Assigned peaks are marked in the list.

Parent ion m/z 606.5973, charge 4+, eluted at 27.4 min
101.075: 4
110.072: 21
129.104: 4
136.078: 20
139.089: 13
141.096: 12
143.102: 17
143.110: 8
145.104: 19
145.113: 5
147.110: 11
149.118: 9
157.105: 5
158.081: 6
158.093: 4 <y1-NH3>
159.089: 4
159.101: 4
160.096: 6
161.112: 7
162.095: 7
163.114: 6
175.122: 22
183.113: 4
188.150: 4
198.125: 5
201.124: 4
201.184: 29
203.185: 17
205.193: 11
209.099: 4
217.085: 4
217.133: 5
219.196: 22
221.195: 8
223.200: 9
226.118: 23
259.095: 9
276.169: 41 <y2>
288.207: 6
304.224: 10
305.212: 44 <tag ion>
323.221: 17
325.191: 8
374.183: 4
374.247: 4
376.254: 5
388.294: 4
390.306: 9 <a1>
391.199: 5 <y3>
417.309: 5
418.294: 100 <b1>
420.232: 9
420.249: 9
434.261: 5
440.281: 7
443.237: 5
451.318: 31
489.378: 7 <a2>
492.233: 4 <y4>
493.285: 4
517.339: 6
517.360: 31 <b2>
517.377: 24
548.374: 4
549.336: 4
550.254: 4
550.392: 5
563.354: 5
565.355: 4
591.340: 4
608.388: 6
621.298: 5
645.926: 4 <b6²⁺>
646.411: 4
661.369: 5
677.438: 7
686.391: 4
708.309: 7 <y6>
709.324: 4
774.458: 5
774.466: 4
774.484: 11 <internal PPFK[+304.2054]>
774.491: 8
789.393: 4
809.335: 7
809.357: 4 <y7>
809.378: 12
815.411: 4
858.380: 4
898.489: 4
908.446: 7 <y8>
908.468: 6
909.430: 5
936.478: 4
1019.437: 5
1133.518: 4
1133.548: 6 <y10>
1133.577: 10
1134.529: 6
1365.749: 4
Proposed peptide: [+304.2054]-LVPPFK[+304.2054]PQVTSETDTR
Confidence: 99%
Share of listed intensity explained: 29%
Measured neutral mass: 2422.360 Da
Residues the ladder does not order: P3-K6, P7-Q8, S11-E12, T15-R16

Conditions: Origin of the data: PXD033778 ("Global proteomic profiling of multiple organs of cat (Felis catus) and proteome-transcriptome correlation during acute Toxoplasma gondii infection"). The sample was prepared from Felis catus. Sample details: time: 7 days post-infection. Digestion was done with trypsin. The spectra were recorded on TripleTOF 5600.